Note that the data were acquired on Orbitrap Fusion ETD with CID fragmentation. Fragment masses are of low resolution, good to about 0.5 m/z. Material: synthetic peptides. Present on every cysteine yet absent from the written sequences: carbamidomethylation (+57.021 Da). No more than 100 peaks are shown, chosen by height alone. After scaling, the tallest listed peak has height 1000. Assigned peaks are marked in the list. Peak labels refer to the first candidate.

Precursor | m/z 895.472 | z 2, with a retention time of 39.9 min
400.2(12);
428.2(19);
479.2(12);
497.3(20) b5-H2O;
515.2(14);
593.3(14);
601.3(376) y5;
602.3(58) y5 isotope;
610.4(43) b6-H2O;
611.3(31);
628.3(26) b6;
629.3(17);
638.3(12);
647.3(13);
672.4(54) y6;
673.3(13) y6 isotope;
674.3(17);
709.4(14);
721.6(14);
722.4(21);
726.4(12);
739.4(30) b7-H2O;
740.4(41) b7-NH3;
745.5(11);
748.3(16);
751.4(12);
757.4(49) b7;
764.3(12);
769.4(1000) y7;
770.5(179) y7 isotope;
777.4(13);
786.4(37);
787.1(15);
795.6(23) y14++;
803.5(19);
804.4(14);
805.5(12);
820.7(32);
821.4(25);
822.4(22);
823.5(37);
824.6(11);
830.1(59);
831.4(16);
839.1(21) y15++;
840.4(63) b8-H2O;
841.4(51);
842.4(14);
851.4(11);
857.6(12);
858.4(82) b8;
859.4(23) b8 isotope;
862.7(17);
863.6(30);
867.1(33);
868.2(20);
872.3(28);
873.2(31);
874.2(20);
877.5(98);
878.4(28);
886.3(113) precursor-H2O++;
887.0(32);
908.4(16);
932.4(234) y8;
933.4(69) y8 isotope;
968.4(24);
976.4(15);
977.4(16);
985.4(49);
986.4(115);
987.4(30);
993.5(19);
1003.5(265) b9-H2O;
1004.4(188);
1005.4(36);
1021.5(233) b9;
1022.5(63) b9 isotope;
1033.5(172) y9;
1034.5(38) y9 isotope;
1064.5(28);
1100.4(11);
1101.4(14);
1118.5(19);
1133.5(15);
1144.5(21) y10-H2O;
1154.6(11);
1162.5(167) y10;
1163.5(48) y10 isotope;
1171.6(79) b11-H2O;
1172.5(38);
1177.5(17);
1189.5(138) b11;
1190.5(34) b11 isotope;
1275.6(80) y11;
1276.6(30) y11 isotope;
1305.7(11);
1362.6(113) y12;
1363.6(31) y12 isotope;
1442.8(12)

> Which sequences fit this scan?
1. LSNLSLETYPAPRESL - secure

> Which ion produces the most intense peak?
The peak at m/z 769.4 belongs to y7, i.e. the last 7 residues (PAPRESL), charge 1+.